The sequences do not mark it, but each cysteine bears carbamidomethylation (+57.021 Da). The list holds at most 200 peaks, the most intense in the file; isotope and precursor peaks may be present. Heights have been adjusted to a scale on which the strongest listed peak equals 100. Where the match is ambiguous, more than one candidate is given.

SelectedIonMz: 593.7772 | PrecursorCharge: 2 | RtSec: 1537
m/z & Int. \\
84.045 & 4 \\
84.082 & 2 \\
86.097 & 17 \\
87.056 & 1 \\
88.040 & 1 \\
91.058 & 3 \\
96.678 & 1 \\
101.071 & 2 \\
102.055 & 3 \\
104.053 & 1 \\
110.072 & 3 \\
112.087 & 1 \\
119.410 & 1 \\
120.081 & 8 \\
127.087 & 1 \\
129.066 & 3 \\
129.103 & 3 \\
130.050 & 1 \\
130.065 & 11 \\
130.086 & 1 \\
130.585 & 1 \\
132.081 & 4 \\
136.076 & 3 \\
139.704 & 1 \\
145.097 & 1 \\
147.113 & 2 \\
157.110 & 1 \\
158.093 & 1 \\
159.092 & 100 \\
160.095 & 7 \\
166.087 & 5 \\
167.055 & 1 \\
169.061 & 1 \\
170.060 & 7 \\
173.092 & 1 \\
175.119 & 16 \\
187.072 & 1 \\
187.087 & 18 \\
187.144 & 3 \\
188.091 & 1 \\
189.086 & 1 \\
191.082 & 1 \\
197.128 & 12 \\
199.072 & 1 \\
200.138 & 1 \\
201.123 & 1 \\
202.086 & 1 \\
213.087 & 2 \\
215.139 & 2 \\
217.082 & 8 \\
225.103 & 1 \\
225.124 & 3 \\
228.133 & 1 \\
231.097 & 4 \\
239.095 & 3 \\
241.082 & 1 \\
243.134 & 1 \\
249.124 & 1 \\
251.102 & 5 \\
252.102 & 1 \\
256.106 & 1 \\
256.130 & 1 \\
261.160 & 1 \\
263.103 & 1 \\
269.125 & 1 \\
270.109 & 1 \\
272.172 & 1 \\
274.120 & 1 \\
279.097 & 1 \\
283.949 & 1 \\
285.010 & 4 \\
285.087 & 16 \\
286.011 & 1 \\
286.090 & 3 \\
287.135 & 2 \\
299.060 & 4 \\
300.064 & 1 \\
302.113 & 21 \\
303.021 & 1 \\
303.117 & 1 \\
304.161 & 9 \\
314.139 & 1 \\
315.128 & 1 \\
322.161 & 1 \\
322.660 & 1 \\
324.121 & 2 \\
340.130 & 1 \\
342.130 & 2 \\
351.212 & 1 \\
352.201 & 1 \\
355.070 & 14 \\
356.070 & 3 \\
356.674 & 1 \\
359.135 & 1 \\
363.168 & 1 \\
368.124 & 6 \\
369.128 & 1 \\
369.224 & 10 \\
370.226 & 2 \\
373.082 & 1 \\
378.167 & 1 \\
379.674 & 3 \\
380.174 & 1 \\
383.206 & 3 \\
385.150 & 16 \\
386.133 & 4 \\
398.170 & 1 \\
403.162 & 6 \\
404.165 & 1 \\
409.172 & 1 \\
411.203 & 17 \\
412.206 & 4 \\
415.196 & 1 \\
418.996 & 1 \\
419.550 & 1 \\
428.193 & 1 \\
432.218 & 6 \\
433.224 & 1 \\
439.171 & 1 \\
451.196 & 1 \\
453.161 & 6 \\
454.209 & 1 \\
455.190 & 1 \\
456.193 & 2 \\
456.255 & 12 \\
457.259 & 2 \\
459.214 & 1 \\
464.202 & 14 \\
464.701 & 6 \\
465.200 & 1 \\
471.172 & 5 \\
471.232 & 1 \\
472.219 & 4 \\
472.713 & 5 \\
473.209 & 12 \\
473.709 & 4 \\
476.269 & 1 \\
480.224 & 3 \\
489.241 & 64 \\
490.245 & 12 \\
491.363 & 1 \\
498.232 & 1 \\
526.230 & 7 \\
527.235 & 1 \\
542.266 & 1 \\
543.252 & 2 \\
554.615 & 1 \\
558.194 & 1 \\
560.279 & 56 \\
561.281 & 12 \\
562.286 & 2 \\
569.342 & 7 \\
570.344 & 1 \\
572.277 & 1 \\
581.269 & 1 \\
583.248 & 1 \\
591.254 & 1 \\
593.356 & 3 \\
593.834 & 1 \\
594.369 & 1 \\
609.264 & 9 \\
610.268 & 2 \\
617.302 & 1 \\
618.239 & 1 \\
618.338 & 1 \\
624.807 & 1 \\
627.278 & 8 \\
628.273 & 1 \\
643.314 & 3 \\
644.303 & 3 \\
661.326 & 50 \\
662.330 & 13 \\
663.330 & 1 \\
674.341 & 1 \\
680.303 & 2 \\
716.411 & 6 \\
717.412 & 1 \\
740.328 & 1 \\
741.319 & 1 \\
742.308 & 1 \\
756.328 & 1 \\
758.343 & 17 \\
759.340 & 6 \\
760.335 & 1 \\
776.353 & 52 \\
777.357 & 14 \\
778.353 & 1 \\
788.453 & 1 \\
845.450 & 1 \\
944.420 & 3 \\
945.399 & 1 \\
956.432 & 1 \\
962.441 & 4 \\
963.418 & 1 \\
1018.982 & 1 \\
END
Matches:
#1 (pyro)-QIWDTAGQER (prob. 0.50)
#2 (pyro)-QLWDTAGQER (prob. 0.50)
Observed mass: 1185.540 Da
Interpreted peaks, assuming the first:
- a1, 84.045
- immonium L/I, 86.097
- immonium D, 88.040
- immonium Q, 101.071
- immonium E, 102.055
- immonium R-NH3, 112.087
- int. AG, 129.066
- int. TA-CO, 145.097
- y1-H2O, 157.110
- y1-NH3, 158.093
- immonium W, 159.092
- immonium W+i, 160.095
- int. TA, 173.092
- y1, 175.119
- int. DT-CO, 189.086
- a2, 197.128
- int. DT-H2O, 199.072
- int. DT, 217.082
- b2, 225.124
- int. WD-CO, 274.120
- y2-NH3, 287.135
- int. WD, 302.113
- int. WD+i, 303.117
- y2, 304.161
- int. GQE, 315.128
- y6-H2O^2, 322.161
- y7-H2O^2, 379.674
- y7-H2O^2+i, 380.174
- a3, 383.206
- int. WDT-H2O, 385.150
- int. WDT, 403.162
- int. WDT+i, 404.165
- b3, 411.203
- b3+i, 412.206
- y3-NH3, 415.196
- y3, 432.218
- y3+i, 433.224
- y4-H2O, 471.232
- y4-NH3, 472.219
- y8-H2O^2, 472.713
- y8-NH3^2, 473.209
- y8-NH3^2+i, 473.709
- y4, 489.241
- y4+i, 490.245
- a4, 498.232
- b4, 526.230
- b4+i, 527.235
- y5-H2O, 542.266
- y5-NH3, 543.252
- y5, 560.279
- y5+i, 561.281
- y5+2i, 562.286
- b5-H2O, 609.264
- b5-H2O+i, 610.268
- b5, 627.278
- y6-H2O, 643.314
- y6-NH3, 644.303
- y6, 661.326
- y6+i, 662.330
- y6+2i, 663.330
- b6-H2O, 680.303
- y7-H2O, 758.343
- y7-H2O+i, 759.340
- y7, 776.353
- y7+i, 777.357
- y8-H2O, 944.420
- y8-NH3, 945.399
- y8, 962.441

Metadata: The sample material stems from Homo sapiens. Conditions of this sample: run type: fraction series; strain: MHCC97H; material: cells; health: hepatocellular carcinoma; method: Q Exactive, data-dependent LC-MS/MS; fraction: fraction 23. The fragments were produced by HCD.